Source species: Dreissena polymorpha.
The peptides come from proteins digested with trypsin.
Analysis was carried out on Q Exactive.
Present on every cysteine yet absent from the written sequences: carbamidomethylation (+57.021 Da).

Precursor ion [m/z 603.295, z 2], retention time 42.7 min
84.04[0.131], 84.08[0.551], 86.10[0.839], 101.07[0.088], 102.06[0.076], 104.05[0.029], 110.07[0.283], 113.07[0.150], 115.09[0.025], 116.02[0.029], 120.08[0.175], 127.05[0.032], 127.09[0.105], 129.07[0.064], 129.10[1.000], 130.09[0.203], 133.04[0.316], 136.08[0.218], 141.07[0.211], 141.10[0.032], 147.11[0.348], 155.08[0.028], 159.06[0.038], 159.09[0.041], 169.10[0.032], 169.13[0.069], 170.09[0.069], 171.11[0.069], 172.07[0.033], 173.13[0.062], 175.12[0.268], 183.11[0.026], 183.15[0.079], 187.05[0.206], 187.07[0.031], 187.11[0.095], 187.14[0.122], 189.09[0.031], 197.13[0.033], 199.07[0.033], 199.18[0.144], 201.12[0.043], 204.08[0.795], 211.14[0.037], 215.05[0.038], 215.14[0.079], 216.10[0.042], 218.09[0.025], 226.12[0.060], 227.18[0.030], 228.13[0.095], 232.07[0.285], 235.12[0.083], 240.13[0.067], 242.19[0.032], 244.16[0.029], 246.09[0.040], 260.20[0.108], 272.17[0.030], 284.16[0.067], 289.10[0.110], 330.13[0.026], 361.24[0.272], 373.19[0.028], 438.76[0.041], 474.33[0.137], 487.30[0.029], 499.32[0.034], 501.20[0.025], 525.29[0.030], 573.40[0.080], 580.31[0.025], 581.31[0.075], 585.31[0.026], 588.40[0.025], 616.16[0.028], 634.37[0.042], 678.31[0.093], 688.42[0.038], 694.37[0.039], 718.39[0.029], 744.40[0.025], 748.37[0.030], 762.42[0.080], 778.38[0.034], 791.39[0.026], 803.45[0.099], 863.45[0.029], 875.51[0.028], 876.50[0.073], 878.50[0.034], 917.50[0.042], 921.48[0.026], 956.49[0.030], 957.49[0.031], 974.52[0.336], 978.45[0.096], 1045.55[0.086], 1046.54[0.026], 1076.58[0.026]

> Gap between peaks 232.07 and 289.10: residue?
The match is glycine (G): gap 57.03, residue mass 57.02.

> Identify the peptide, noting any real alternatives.
CAGNDDVITLK
Est. probability: 0.99

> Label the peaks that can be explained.
Imm-K-NH3 at 84.08, Imm-L/I at 86.10, y1-H2O at 129.10, y1-NH3 at 130.09, a1 at 133.04, y1 at 147.11, a2 at 204.08, b2 at 232.07, y2-H2O at 242.19, y2 at 260.20, b3 at 289.10, DDV internal at 330.13, y3 at 361.24, y4 at 474.33, y5 at 573.40, b6-NH3 at 616.16, y6 at 688.42, y7 at 803.45, y8 at 917.50, y9-NH3 at 957.49, y9 at 974.52, y10 at 1045.55